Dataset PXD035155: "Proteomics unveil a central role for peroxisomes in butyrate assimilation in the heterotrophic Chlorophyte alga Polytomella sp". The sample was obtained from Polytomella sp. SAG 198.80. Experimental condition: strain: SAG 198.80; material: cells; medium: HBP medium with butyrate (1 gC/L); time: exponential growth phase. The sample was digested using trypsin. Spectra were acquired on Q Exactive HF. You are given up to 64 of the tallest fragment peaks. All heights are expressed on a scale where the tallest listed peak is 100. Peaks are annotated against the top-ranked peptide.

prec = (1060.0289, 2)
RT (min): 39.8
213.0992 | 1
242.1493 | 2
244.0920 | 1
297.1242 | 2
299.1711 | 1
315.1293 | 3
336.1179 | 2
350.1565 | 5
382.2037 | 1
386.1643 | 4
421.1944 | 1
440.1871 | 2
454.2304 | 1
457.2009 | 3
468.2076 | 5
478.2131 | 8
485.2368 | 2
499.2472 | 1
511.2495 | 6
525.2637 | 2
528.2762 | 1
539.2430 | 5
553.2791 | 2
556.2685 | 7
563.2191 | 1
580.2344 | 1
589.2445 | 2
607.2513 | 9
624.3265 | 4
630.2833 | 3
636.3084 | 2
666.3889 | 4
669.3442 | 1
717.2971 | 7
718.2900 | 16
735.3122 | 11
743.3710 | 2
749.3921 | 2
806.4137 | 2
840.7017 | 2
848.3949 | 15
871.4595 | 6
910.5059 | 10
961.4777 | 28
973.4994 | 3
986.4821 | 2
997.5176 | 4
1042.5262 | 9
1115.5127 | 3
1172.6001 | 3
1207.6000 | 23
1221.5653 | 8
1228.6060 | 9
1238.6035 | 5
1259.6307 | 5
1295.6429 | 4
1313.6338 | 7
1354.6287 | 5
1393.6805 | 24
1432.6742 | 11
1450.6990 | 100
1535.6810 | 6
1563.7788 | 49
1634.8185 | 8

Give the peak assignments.
y2 213.0992; b3 242.1493; internal EN 244.0920; internal NAL 299.1711; internal AEN 315.1293; y3 350.1565; internal AAEN 386.1643; y4 421.1944; b5-NH3 468.2076; y5 478.2131; b5 485.2368; a6 528.2762; b6-NH3 539.2430; b6 556.2685; y6-H2O 589.2445; y6 607.2513; b7 669.3442; y7-H2O 717.2971; y7-NH3 718.2900; y7 735.3122; y8 848.3949; y9 961.4777; b20-H2O^2 973.4994; y10-H2O 1042.5262; y11 1207.6000; y13 1393.6805; y14-H2O 1432.6742; y14 1450.6990; y15 1563.7788; y16 1634.8185

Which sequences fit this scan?
VAAENALGGEFVLIQEGAHGH - secure, 99%

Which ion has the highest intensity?
It is y14 at m/z 1450.6990: the last 14 residues (GGEFVLIQEGAHGH), charge 1+.

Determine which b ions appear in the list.
b3, b5, b6 and b7.

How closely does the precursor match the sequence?
From the calculated m/z, 1060.0320, an error of -2.9 ppm follows.